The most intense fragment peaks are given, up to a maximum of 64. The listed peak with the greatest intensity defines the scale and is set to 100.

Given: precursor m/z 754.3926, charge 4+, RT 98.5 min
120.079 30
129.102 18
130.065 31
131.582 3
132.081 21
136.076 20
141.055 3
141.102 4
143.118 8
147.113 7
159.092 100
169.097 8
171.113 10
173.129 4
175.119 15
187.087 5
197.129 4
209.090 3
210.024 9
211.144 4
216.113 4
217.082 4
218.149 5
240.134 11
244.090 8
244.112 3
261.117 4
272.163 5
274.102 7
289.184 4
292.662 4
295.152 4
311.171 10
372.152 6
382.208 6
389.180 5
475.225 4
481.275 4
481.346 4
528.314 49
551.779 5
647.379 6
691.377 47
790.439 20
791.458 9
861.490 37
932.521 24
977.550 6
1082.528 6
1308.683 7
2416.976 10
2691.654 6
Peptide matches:
* KLEDSLMGHAIISDLSEGWAAVYPAAAAK [very likely, 90%]
Modifications: none
Formula: C135H212N34O42S
Calculated mass: 3013.5219 Da
Error: +6.4 ppm
Share of listed intensity explained: 65%
Source protein: Uncharacterized protein (MELA_02082, A0A564ZLG0)
Taxon: Candidatus Methylomirabilis
Measured neutral mass: 3013.541 Da
Assignments:
mz,ion
129.102,y1-H2O
136.076,imm. Y
141.102,int(PA-CO)
143.118,int(AV-CO)
147.113,y1
159.092,imm. W
169.097,int(PA)
171.113,int(AV)
217.082,int(SE)
218.149,y2
240.134,int(PAA)
272.163,y3-NH3
274.102,int(SEG)
289.184,y3
311.171,int(PAAA)
382.208,int(PAAAA)
528.314,y6
691.377,y7
790.439,y8
861.490,y9
932.521,y10
1082.528,b10
1308.683,b12

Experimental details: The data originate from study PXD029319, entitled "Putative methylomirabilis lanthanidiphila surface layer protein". Sample origin: Candidatus Methylomirabilis lanthanidiphila. Experimental condition: material: enriched S-layer patches from bioreactor enrichment culture; medium: nitrite mineral medium with methane; extract: S-layer enrichment (SDS boiling, ultracentrifugation). The proteins underwent trypsin digestion. Which instrument? Q Exactive.